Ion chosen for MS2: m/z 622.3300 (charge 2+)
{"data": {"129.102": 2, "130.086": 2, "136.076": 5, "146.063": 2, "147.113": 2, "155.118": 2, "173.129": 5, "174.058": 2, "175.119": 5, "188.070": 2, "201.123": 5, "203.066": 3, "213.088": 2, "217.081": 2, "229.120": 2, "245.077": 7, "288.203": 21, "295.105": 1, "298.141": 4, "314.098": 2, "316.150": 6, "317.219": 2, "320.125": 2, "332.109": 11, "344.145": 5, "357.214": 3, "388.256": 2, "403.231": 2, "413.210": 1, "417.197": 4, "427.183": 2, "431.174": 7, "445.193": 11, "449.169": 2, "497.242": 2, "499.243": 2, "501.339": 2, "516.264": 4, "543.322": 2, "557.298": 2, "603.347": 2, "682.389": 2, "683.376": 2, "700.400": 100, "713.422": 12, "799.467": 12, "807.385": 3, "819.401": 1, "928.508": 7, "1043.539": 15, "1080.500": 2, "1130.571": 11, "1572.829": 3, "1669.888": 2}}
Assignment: LSDEVPTVDLR
Estimated confidence: confident
Not ruled out: none
Modifications: none
Chemical formula: C53H90N14O20
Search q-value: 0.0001
Protein: Extended synaptotagmin-2-A isoform X1 (LOC113492714, A0A7E5VCV0)
Ion assignments:
700.400 y6
288.203 y2
1043.539 y9
799.467 y7
1130.571 y10
445.193 b4
332.109 internal-SDE
245.077 internal-DE
928.508 y8
316.150 b3
201.123 b2
173.129 a2
175.119 y1
344.145 internal-DEV
298.141 b3-H2O
417.197 a4
203.066 internal-SD
683.376 y6-NH3
682.389 y6-H2O
229.120 internal-EV
603.347 y5
403.231 y3
427.183 b4-H2O
314.098 internal-SDE-H2O
217.081 internal-DE-CO

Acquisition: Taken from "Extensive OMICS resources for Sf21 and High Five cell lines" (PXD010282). Species listed for the study: Spodoptera frugiperda and Trichoplusia ni. The sample: strain: High Five; material: cells; extract: tryptic peptides, high pH reversed-phase prefractionated; method: MaxQuant Andromeda peak list, HCD FTMS. The peptides come from proteins digested with trypsin. The software merged each recognised isotope cluster into one peak at charge 1.